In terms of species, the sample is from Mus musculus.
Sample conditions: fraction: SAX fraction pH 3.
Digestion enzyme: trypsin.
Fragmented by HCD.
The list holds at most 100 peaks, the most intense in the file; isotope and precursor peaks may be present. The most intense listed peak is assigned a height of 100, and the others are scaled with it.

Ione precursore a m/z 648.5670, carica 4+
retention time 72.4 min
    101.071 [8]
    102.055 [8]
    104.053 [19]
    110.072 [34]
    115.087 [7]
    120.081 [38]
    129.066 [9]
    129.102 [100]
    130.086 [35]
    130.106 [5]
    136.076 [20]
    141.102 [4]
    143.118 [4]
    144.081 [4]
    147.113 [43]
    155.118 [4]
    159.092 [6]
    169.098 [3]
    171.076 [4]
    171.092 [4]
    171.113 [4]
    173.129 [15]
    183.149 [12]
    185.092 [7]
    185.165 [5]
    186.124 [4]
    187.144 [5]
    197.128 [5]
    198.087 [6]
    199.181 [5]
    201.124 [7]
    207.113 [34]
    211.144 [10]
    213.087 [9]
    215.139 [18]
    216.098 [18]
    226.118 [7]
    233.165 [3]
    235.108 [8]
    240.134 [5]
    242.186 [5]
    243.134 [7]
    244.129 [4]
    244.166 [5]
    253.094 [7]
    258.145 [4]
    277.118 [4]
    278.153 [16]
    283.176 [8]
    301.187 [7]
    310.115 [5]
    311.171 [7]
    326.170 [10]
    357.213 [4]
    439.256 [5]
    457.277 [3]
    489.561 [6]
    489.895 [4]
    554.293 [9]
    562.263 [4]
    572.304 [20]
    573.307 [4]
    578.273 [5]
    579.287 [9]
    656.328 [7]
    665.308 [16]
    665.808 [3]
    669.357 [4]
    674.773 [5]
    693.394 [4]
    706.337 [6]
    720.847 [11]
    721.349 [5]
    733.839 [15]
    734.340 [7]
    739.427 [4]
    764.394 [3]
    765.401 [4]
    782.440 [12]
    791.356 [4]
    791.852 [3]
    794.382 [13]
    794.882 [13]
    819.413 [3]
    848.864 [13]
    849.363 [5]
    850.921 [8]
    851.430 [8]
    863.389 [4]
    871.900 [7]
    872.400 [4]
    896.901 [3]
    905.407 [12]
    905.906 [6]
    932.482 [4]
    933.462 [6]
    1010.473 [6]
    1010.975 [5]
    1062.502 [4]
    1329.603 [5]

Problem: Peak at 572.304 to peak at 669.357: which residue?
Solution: Gap: 97.053 | Match: proline (P) | Residue mass: 97.053

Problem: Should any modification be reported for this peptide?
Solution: Yes. What should be reported: carbamidomethylation on C19.

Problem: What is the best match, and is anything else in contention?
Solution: AGSLKDPLLDDHGDFIRMC[+57.0215]TAMK, probability 0.99

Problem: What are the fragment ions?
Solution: 101.071: a2; 104.053: imm M; 110.072: imm H; 120.081: imm F; 129.066: b2; 129.102: y1-H2O; 130.086: y1-NH3; 130.106: y1-H2O isotope; 147.113: y1; 173.129: internal SL-CO; 183.149: internal PL-CO; 185.092: internal DP-CO; 198.087: b3-H2O; 201.124: internal SL; 211.144: internal PL; 213.087: internal DP; 216.098: b3; 240.134: internal GSL-H2O; 242.186: internal LK; 244.129: internal KD; 253.094: internal DH; 258.145: internal GSL; 278.153: y2; 310.115: internal DHG; 311.171: b4-H2O; 326.170: internal DPL; 357.213: internal LKD; 439.256: b9-H2O^2; 457.277: b5; 489.561: y12^3; 489.895: y12^3 isotope; 554.293: b6-H2O; 572.304: b6; 573.307: b6 isotope; 579.287: y9^2; 665.308: y11^2; 665.808: y11^2 isotope; 669.357: b7; 733.839: y12^2; 734.340: y12^2 isotope; 782.440: b8; 791.356: y13^2; 791.852: y13^2 isotope; 848.864: y14^2; 849.363: y14^2 isotope; 896.901: y15-NH3^2; 905.407: y15^2; 905.906: y15^2 isotope; 1010.473: y17^2; 1010.975: y17^2 isotope; 1062.502: b19-H2O^2; 1329.603: y11

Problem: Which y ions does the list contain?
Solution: y1, y2, y9, y11, y12, y13, y14, y15 and y17.

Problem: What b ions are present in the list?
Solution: b2, b3, b5, b6, b7 and b8.